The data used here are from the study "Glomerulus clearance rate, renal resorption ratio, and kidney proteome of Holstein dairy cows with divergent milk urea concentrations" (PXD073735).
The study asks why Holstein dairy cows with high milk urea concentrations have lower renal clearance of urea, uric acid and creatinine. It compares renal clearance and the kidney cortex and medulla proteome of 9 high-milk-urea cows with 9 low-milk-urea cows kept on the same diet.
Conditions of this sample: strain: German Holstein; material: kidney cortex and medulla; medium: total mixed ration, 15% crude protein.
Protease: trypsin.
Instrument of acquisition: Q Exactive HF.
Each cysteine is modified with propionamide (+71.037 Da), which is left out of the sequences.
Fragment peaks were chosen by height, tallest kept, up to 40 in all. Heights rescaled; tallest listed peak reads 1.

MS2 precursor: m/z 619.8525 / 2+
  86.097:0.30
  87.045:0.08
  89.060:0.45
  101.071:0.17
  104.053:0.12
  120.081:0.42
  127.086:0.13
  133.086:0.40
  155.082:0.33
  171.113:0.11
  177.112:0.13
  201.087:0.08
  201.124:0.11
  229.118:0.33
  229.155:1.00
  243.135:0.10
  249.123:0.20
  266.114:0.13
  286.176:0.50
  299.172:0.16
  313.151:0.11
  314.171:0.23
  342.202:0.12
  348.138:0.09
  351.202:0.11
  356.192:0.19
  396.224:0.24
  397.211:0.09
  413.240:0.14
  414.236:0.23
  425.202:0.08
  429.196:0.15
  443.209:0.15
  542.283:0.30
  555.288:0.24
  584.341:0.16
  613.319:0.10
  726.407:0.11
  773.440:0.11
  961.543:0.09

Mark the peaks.
229.16 -> y2, 286.18 -> y3, 414.24 -> y4, 584.34 -> y6, 229.12 -> b2, 342.20 -> b3, 542.28 -> b5, 726.41 -> b7, 396.22 -> y4-H2O, 397.21 -> y4-NH3, 201.12 -> a2, 299.17 -> internal-AVQ, 314.17 -> internal-IEA, 356.19 -> internal-AVQG, 86.10 -> imm(L/I), 101.07 -> imm(Q)

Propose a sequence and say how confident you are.
VEIEAIAVQGPL (prob. 99%)

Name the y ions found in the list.
y2, y3, y4 and y6.

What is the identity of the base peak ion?
The ion y2 accounts for m/z 229.155: the last 2 residues (PL), charge 1+.

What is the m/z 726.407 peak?
The signal at m/z 726.407 corresponds to b7, namely the first 7 residues (VEIEAIA), charge 1+.